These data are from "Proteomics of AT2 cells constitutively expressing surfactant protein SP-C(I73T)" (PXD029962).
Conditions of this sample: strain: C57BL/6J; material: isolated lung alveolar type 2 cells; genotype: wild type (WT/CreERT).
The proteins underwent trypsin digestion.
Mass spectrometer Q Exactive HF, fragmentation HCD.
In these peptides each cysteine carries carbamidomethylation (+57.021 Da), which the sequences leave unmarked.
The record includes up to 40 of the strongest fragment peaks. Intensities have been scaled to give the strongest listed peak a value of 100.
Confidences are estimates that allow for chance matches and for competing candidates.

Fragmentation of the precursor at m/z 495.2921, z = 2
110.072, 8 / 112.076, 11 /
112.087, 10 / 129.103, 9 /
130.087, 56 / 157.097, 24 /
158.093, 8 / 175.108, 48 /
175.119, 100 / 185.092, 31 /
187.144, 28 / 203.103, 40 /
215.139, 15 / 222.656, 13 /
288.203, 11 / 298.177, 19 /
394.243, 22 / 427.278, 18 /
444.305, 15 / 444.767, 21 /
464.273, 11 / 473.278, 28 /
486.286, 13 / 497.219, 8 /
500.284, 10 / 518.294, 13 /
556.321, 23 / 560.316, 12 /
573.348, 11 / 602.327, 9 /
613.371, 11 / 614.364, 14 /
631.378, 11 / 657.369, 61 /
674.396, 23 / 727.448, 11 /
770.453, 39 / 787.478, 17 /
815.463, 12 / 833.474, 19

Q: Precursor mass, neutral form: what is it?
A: The neutral mass is 988.570 Da, from (m/z − 1.00728) × 2.

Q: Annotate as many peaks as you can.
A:
immonium R-17 112.09
y(1)-17 158.09
a(2) 175.11
y(1) 175.12
b(2)-18 185.09
int(TL-28) 187.14
b(2) 203.10
int(TL) 215.14
b(3)-18 298.18
y(6)^2+ 394.24
y(3)-17 427.28
y(3) 444.31
y(7)^2+ 444.77
precursor-18^2+ 486.29
int(TELR) 500.28
y(4)-17 556.32
y(4) 573.35
y(5)-17 657.37
y(5) 674.40
y(6)-17 770.45
y(6) 787.48
b(7) 815.46

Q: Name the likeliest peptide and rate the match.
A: TTLTELRR 99%